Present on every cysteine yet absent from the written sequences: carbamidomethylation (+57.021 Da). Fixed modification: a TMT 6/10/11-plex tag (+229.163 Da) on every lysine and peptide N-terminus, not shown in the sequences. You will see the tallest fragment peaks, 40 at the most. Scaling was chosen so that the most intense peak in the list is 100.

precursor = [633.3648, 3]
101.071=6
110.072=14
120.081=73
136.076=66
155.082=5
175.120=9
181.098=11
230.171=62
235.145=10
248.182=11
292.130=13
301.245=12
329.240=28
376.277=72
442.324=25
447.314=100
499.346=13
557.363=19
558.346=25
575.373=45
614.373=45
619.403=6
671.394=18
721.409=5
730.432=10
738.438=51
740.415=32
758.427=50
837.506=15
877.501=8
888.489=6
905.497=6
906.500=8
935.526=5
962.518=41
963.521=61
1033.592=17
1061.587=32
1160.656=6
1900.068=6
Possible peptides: {"VIGN(+0.98)GSFGVVYQAK": "99%"}
Chemical formula: C82[13C]8H142N18[15N]2O24
Calculated mass: 1897.0715 Da
Intensity explained: 85%
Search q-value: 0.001
Organism: Homo sapiens
Ion assignments: 101.071 imm Q, 120.081 imm F, 136.076 imm Y, 230.171 tag ion, 292.130 internal YQ, 301.245 a1, 329.240 b1, 376.277 y1, 442.324 b2, 447.314 y2, 499.346 b3, 557.363 y3-H2O, 558.346 y3-NH3, 575.373 y3, 614.373 b4, 671.394 b5, 721.409 y4-NH3, 730.432 a6, 738.438 y4, 740.415 b6-H2O, 758.427 b6, 837.506 y5, 877.501 a7, 905.497 b7, 962.518 b8, 1033.592 a9, 1061.587 b9, 1160.656 b10

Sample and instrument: The origin of the sample is Homo sapiens. Sample conditions: strain: iPSC line with NKX2-1 GFP and SFTPC tdTomato reporters; material: iPSC-derived alveolar epithelial type 2 cells; genotype: doxycycline-inducible KRAS G12D in AAVS1; extract: whole proteome; tmt mix: doxycycline vs vehicle. Enzyme: trypsin. Run on Q Exactive HF-X. The peak lists were processed by MaxQuant, which moves fragments of known charge to their 1+ m/z.